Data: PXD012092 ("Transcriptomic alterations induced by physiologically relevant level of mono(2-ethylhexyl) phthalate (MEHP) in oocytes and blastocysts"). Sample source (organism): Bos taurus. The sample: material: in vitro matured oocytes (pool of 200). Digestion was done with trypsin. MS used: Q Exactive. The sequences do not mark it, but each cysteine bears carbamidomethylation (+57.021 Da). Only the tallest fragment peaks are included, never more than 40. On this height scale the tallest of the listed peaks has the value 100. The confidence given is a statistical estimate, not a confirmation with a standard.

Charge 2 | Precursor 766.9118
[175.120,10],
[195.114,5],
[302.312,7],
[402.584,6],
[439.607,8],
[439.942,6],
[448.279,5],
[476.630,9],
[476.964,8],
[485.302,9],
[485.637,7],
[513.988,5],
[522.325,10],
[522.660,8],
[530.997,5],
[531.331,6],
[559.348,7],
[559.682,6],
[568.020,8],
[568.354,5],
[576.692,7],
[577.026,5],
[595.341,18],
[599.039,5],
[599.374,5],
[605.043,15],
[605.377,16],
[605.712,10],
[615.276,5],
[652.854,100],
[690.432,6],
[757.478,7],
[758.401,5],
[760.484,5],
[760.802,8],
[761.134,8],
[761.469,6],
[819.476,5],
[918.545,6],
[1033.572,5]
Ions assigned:
175.120 → y1
595.341 → y10²⁺
615.276 → b5
652.854 → y11²⁺
690.432 → y6
758.401 → prec-NH3²⁺
819.476 → y7
918.545 → y8
1033.572 → y9
Potential peptides:
1) LDDRDVEVFLGVR - 0.99
Chemical formula: C67H109N19O22; Bond coverage: 7 of 12; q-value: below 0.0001; Source protein: NLR family pyrin domain containing 8 (NLRP8, E1BL33); Residues whose order the peaks leave open: L1-D2, V8-V12